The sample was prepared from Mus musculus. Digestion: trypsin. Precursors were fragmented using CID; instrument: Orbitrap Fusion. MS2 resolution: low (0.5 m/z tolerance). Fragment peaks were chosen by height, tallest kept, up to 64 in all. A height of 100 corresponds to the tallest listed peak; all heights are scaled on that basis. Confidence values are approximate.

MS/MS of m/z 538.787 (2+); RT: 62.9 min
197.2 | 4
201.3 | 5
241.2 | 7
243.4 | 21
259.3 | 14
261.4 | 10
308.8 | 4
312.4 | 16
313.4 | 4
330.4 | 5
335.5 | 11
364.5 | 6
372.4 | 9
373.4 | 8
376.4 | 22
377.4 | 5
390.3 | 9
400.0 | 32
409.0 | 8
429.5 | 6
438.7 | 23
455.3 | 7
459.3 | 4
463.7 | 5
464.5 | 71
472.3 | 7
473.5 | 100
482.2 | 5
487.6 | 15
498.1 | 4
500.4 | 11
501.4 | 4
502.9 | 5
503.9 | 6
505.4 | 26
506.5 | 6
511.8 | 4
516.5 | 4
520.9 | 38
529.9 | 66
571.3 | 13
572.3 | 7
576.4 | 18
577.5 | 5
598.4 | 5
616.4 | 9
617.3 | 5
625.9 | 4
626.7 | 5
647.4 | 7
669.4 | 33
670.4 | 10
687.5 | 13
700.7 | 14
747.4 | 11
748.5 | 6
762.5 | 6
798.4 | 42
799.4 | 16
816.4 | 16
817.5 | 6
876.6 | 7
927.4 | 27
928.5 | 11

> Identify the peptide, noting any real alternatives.
EAEK[TMT6plex]EEL
ID confidence: probable

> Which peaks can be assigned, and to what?
  261.4 y2
  390.3 y3
  409.0 b5²⁺
  438.7 y5²⁺
  473.5 b6²⁺
  529.9 precursor-H2O²⁺
  669.4 b4-H2O
  670.4 b4-H2O M+1
  687.5 b4
  747.4 y4
  748.5 y4 M+1
  798.4 b5-H2O
  816.4 b5
  817.5 b5 M+1
  876.6 y5
  927.4 b6-H2O

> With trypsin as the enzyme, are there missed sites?
n = 1; after K4.

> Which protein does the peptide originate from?
Rootletin (Crocc, Q8CJ40), residues 1033 to 1039 (other genes whose proteins hold it: 1).

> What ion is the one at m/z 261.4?
The peak at m/z 261.4 is assigned to y2, which represents the last 2 residues (EL), charge 1+.